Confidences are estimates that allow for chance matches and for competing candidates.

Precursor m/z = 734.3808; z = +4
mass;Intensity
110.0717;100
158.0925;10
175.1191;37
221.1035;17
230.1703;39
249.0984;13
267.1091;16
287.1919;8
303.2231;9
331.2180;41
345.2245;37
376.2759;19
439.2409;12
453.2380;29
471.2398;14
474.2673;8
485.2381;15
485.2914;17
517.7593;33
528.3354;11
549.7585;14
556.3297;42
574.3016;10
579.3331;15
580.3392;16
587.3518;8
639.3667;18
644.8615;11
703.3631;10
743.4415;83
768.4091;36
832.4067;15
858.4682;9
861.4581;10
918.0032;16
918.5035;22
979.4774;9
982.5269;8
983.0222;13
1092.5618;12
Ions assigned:
175.1191,y1
345.2245,y3
474.2673,y4
587.3518,y5
743.4415,y7
858.4682,y8
331.2180,b1
485.2914,b3
556.3297,b4
703.3631,b5
832.4067,b6
485.2381,b7^2
158.0925,y1-NH3
639.3667,b5-CH4SO
768.4091,b6-CH4SO
303.2231,a1
528.3354,a4
249.0984,int EH-H2O
267.1091,int EH
110.0717,immonium H
230.1703,intact tag
Assignment: [TMT6plex]-TPGAM[Oxidation]EHSLVLHQLRC[Carbamidomethyl]N[Deamidated]GVLEGIR with an M+1 precursor
Match confidence: low, 45%
Close rivals: [TMT6plex]-TPGAM[Oxidation]EHSLVLHQ[Deamidated]LRC[Carbamidomethyl]N[Deamidated]GVLEGIR [very low, 35%]
Either deamidation, or the instrument picked a heavier isotope.
Measured neutral mass: 2933.494 Da (M+1 peak)

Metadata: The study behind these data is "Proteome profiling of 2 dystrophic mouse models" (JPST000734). Sample species: Mus musculus. Conditions of this sample: strain: C57BL/6 background; material: tibialis anterior muscle; health: mixed: healthy and Duchenne muscular dystrophy models; time: 16 weeks of age; multiplexed genotypes: wild type, mdx, mdx52 (3 mice each); fraction: IEF fraction 66. The proteins underwent trypsin digestion. The spectra come from Q Exactive, and fragmentation was by HCD.